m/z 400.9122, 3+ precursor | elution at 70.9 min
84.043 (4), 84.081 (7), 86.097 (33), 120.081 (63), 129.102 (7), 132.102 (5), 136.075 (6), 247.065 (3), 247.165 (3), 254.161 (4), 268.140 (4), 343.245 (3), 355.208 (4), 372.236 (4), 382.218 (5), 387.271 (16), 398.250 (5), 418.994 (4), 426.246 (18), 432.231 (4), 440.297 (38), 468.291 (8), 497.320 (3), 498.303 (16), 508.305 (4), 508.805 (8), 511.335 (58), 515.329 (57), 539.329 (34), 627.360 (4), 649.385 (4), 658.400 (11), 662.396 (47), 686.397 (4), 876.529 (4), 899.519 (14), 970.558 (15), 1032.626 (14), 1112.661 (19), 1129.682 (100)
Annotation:
y1 132.10
y3 387.27
y4 515.33
y5 662.40
y7 876.53
y8 1032.63
y9 1129.68
b4 426.25
b5 539.33
b6 686.40
b8 970.56
y4-18 497.32
y4-17 498.30
y8-17^2 508.31
y9-17 1112.66
a4 398.25
a5 511.34
a6 658.40
int. PR 254.16
int. PRT 355.21
int. FQR 432.23
int. PRTI 468.29
imm Q-17 84.04
imm L/I 86.10
imm F 120.08
Sequence: APRTIFQRVL - near certain, 99%
Elemental formula: C55H93N17O13; Calculated monoisotopic mass: 1199.7139 Da; Error: +0.7 ppm; Matched intensity: 83%; Bonds covered: 9 of 9; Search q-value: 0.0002; Source protein: Ataxin-10 (ATXN10, Q9UBB4); Position in protein: 42-51

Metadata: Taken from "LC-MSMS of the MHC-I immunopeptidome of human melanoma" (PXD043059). The sample originates from Homo sapiens. Keep in mind that nobody digested this sample with a protease before measuring it. Data were collected on orbitrap.